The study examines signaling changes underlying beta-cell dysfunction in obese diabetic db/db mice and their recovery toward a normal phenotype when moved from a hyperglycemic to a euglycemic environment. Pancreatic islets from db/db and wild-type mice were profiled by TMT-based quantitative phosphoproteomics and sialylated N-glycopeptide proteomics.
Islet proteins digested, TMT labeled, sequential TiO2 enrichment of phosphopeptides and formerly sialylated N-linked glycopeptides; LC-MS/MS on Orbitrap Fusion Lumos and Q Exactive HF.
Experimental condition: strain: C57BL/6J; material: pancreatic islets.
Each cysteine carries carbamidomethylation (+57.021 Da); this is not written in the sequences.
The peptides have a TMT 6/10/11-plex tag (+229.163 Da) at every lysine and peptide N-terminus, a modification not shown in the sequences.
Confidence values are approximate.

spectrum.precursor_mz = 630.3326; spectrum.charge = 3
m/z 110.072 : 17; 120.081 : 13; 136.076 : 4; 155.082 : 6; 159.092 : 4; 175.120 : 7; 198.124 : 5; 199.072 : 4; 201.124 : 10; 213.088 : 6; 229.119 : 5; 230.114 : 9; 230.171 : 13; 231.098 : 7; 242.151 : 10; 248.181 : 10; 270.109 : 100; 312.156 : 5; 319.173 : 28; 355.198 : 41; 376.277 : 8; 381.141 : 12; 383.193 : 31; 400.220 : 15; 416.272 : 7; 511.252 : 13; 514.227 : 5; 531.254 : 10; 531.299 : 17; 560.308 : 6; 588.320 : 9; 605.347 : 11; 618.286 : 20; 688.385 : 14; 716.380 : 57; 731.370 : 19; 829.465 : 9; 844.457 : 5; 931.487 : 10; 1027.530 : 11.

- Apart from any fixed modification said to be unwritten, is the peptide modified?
  Yes: deamidation on N3.

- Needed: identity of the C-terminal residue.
  R (arginine).

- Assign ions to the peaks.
  internal PDG = 270.109, b5 = 716.380, y3 = 319.173, y6 = 618.286, y7 = 731.370, b3 = 531.299, a5 = 688.385, intact tag = 230.171, b8-H2O = 1027.530, y5 = 531.254, y9 = 931.487, b4 = 588.320, b6 = 829.465, b2 = 416.272, y1 = 175.120, y8 = 844.457, y5-NH3 = 514.227

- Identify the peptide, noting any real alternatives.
  SVN(deam)GQIESLISPDGSR
Conf.: 99%